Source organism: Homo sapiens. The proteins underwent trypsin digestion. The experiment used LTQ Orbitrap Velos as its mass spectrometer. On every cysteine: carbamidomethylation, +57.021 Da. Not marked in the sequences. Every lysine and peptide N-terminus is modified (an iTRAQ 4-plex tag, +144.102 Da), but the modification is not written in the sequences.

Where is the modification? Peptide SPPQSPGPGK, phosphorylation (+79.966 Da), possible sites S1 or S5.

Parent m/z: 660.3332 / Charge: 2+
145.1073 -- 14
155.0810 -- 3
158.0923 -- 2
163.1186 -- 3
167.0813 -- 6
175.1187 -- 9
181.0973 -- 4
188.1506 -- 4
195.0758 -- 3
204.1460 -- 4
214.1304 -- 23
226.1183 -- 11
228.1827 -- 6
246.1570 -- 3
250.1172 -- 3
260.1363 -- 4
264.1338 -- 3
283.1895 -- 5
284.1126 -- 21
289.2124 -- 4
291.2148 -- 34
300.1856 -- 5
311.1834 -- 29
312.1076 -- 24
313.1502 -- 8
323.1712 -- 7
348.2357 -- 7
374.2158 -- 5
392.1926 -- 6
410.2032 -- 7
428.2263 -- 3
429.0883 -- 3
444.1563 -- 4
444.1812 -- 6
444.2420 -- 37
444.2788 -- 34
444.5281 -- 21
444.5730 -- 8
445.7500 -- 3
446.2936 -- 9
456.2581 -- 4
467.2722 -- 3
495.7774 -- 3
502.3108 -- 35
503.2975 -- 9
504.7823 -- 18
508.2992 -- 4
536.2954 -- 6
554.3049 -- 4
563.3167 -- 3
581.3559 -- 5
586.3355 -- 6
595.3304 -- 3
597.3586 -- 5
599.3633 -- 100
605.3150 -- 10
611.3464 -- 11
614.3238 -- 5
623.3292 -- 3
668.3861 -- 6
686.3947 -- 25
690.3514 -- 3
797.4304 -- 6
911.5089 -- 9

b1 at 312.1076, y9^2 at 504.7823 and y6 at 686.3947 can be explained by S1 but not by S5. The location is S1: S[+79.9663]PPQSPGPGK.

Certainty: 99%
Fragment assignments: 145.1073 = intact tag, 155.0810 = PG internal, 226.1183 = PQ internal, 284.1126 = a1, 291.2148 = y1, 300.1856 = y5^2, 311.1834 = b2-H3PO4, 312.1076 = b1, 313.1502 = PQS internal, 323.1712 = PPQ internal, 348.2357 = y2, 410.2032 = PPQS internal, 456.2581 = y8^2, 495.7774 = y9-H2O^2, 502.3108 = y4, 504.7823 = y9^2, 536.2954 = b4-H3PO4, 599.3633 = y5, 611.3464 = precursor-H3PO4^2, 623.3292 = b5-H3PO4, 668.3861 = y6-H2O, 686.3947 = y6, 797.4304 = y7-NH3, 911.5089 = y8